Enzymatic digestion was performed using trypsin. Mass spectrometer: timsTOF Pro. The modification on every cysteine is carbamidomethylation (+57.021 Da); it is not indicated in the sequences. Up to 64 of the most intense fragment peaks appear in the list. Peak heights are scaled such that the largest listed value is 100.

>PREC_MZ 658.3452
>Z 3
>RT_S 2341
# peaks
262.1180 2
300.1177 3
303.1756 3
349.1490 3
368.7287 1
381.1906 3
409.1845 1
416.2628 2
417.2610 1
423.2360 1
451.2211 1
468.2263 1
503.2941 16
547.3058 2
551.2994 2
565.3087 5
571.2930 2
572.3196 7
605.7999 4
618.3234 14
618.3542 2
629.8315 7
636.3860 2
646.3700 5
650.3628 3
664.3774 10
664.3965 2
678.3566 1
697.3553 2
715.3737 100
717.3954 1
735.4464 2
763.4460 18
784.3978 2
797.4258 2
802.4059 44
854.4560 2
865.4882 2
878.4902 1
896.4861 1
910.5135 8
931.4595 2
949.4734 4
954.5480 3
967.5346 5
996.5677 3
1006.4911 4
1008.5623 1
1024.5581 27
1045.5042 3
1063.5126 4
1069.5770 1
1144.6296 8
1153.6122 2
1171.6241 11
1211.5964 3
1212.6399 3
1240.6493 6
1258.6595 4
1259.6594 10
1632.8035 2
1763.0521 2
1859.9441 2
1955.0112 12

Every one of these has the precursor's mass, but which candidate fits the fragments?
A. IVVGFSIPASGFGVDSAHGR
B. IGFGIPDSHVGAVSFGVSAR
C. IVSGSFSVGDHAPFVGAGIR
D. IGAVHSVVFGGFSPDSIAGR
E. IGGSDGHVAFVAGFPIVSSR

Option D.

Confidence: confident
Peak assignments:
262.12 FGG internal
300.12 SPD internal
303.18 y3
349.15 GGFS internal
409.18 FGGF internal
416.26 y4
423.24 VHSV internal
503.29 y5
565.31 b6
605.80 y12²⁺
618.32 y6
629.83 b13²⁺
636.39 a7
646.37 b7-H2O
664.38 b7
678.36 b14²⁺
715.37 y7
735.45 a8
763.45 b8
784.40 y8-H2O
802.41 y8
910.51 b9
931.46 y9-H2O
949.47 y9
967.53 b10
996.57 a11
1006.49 y10
1024.56 b11
1045.50 y11-H2O
1063.51 y11
1153.61 b12-H2O
1171.62 b12
1240.65 b13-H2O
1258.66 b13
1632.80 y16
1859.94 y19